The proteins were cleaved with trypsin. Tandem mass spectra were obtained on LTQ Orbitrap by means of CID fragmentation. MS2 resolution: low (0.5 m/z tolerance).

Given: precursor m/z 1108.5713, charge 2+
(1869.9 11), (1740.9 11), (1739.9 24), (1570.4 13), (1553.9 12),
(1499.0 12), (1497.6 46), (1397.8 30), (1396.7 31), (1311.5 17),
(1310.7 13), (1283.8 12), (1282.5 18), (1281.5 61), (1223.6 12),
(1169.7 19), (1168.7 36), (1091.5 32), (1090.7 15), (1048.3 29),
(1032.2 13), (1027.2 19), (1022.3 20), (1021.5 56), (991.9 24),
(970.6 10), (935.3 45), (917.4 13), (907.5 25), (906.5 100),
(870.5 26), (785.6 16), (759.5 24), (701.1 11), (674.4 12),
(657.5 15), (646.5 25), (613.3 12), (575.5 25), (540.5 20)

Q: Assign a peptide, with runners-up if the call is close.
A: YALEGNATDLFDFIASNVKK (0.99)

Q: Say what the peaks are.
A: {"y8": 906.5, "y11": 1281.5, "y9": 1021.5, "y13": 1497.6, "b9": 935.3, "y10": 1168.7, "y12": 1396.7, "y12 13C": 1397.8, "b10": 1048.3, "y16 2+": 870.5, "y8 13C": 907.5, "y6": 646.5, "y5": 575.5, "y7": 759.5, "y16": 1739.9, "y18 2+": 991.9, "y9 13C": 1022.3, "y19 2+": 1027.2, "y10 13C": 1169.7, "y11 13C": 1282.5, "b12": 1310.7, "b9-H2O": 917.4, "b7-H2O": 701.1, "y16 13C": 1740.9}

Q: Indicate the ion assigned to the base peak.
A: For m/z 906.5, the assignment is y8: the last 8 residues (FIASNVKK), charge 1+.